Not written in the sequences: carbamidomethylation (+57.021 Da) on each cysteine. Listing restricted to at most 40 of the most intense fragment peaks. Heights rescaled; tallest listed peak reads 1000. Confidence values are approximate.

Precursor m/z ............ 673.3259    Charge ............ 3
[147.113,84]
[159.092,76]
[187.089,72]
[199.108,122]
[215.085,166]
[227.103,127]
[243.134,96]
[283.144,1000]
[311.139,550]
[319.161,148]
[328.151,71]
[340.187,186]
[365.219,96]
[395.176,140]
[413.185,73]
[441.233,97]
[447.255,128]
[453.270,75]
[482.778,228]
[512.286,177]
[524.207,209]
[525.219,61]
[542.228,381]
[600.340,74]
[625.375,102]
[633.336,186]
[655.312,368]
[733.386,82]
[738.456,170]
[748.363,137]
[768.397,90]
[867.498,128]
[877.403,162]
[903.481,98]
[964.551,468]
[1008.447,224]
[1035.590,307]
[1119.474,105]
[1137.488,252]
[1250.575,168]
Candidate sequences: {"(+26)-MGPTELLIEMEDWKGDK": "probable"}
Modifications: an acetaldehyde adduct on the N-terminus
Monoisotopic mass: 2016.9537 Da
Precursor mass error: +1.1 ppm
Matched intensity: 45%
Backbone bonds with an ion: 13 of 16
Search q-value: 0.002
From protein: Fibrinogen beta chain (FGB, P02675)
Peaks accounted for: 147.113 y(1); 159.092 immonium W; 187.089 a(2); 199.108 int PT; 215.085 b(2); 243.134 int EL; 319.161 y(3); 328.151 int PTE; 395.176 b(4)-H2O; 413.185 b(4); 441.233 int PTEL; 447.255 y(4); 542.228 b(5); 633.336 y(5); 655.312 b(6); 748.363 y(6); 768.397 b(7); 877.403 y(7); 1008.447 y(8); 1119.474 y(9)-H2O; 1137.488 y(9); 1250.575 y(10)

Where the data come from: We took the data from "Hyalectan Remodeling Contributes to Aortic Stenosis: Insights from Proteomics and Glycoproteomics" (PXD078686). The biological source of the sample is Homo sapiens. Human aortic valve leaflets from heart transplant donors (controls) and from patients with calcific aortic valve disease, the latter split into noncalcified and calcified regions, were profiled by extracellular matrix proteomics to study hyalectan remodelling. This dataset holds the guanidine hydrochloride (core matrisome) extracts. Recorded for this sample: material: aortic valve leaflet; extract: 4 M guanidine hydrochloride extract (core matrisome), deglycosylated. Enzyme: trypsin. Instrument: Q Exactive HF, HCD.